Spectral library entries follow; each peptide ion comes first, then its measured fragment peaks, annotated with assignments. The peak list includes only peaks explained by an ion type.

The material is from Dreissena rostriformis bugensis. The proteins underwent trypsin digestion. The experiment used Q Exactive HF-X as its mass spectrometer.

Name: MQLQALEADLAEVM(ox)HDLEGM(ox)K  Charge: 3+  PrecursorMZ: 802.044
260.106;999 <b2>
104.053;486 <Imm-M>
373.190;250 <b3>
243.080;215 <b2-NH3>
1227.567;135 <y11-CH4SO>
351.168;124 <y3>
928.420;118 <y8-CH4SO>
1156.533;101 <y10-CH4SO>
1291.577;96 <y11>
845.376;91 <y7>
1027.495;86 <b18++>
984.473;85 <y18-CH4SO++>
593.296;79 <y5>
1220.521;70 <y10>
992.415;69 <y8>
287.170;66 <y3-CH4SO>
232.111;65 <a2>
1041.018;65 <y19-CH4SO++>
1092.500;64 <y9 isotope>
129.103;61 <y1-H2O>
1340.647;61 <y12-CH4SO>
708.321;60 <y6>
480.215;60 <y4>
147.113;60 <y1>
313.187;58 <int LQA>
1091.489;58 <y9>
1016.466;55 <y18++>
296.161;54 <int ALE-H2O>
1455.679;53 <y13-CH4SO>
385.208;52 <int ALEA>
1519.682;51 <y13>
416.216;45 <y4-CH4SO>
101.072;45 <Imm-Q>
529.300;43 <y5-CH4SO>
760.348;42 <y13++>
314.172;41 <int ALE>
371.192;41 <int ADLA>
1073.015;41 <y19++>
644.325;38 <y6-CH4SO>
294.149;36 <y2>
1404.640;34 <y12>
Certainty: very high

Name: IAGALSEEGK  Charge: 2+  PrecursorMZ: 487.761
129.102;999 <y1-H2O>
790.394;364 <y8>
157.134;333 <a2>
147.113;318 <y1>
861.432;290 <y9>
130.087;216 <y1-NH3>
185.129;208 <b2>
549.251;198 <y5>
242.150;128 <b3>
204.135;128 <y2>
662.337;115 <y6>
333.177;107 <y3>
102.055;86 <Imm-E>
315.166;65 <y3-H2O>
462.218;60 <y4>
733.370;59 <y7>
478.759;57 <parent-H2O++>
479.245;57 <parent-NH3++>
186.123;55 <y2-H2O>
187.108;41 <y2-NH3>
Certainty: very high

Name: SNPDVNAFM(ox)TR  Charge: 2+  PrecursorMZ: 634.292
755.350;999 <y6>
691.351;959 <y6-CH4SO>
1002.498;726 <y9-CH4SO>
202.082;679 <b2>
854.417;537 <y7>
641.307;535 <y5>
969.445;514 <y8>
533.753;491 <y9++>
570.269;442 <y4>
905.447;440 <y8-CH4SO>
312.155;430 <y5-H2O++>
1066.497;364 <y9>
577.307;362 <y5-CH4SO>
175.119;289 <y1>
506.272;280 <y4-CH4SO>
397.135;250 <b4-NH3>
185.056;232 <b2-NH3>
120.081;193 <Imm-F>
282.108;181 <b3-NH3>
501.757;166 <y9-CH4SO++>
276.167;143 <y2>
426.197;140 <int NPDV>
423.201;135 <y3>
174.088;118 <a2>
497.235;111 <int PDVNA>
525.241;76 <y9-NH3++>
738.329;72 <y6-NH3>
414.163;70 <b4>
359.202;66 <y3-CH4SO>
259.141;62 <y2-NH3>
158.092;52 <y1-NH3>
Certainty: very high